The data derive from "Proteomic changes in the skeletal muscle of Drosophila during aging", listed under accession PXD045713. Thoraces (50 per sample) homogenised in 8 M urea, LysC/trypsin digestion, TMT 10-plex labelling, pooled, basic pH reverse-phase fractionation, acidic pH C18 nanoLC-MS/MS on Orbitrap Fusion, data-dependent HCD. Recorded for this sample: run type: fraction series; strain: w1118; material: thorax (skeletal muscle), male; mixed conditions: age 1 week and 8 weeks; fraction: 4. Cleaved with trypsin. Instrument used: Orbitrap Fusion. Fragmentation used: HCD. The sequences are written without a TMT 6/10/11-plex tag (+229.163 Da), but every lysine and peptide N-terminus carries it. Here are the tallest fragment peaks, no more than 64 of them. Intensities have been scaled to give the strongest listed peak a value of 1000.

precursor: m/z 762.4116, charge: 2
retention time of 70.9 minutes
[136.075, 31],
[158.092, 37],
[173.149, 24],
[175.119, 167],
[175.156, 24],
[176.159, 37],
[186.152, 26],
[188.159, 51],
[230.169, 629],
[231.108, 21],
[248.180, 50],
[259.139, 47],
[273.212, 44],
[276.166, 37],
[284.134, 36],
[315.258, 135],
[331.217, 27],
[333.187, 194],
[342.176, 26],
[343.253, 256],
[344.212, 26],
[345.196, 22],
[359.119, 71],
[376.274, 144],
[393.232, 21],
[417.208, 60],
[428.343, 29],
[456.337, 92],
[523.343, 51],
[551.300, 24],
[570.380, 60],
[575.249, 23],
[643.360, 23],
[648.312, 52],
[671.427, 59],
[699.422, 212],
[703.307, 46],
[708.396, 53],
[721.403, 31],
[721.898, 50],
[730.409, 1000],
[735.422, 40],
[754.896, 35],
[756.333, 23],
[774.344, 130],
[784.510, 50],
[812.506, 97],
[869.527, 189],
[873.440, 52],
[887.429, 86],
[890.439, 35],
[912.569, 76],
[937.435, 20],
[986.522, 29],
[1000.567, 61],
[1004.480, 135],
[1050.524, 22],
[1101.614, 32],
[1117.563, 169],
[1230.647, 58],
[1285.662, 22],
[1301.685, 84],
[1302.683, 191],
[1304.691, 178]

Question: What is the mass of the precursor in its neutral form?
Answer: The expression (m/z − 1.00728) × 2 evaluates to 1522.809 Da.

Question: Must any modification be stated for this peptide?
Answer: Yes: oxidation on M9.

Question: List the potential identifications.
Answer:
1. LINEIGMTM[Oxidation]TR [high, 98%]

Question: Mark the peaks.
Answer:
mz,ion
175.119,y1+
276.166,y2+
343.253,b1+
456.337,b2+
570.380,b3+
699.422,b4+
812.506,b5+
869.527,b6+
1000.567,b7+
1101.614,b8+
158.092,y1-NH3+
259.139,y2-NH3+
648.312,y6-CH4SO+
890.439,y8-CH4SO+
1004.480,y9-CH4SO+
1117.563,y10-CH4SO+
1230.647,b9-H2O+
315.258,a1+
428.343,a2+
671.427,a4+
784.510,a5+
730.409,precursor-CH4SO++
230.169,intact tag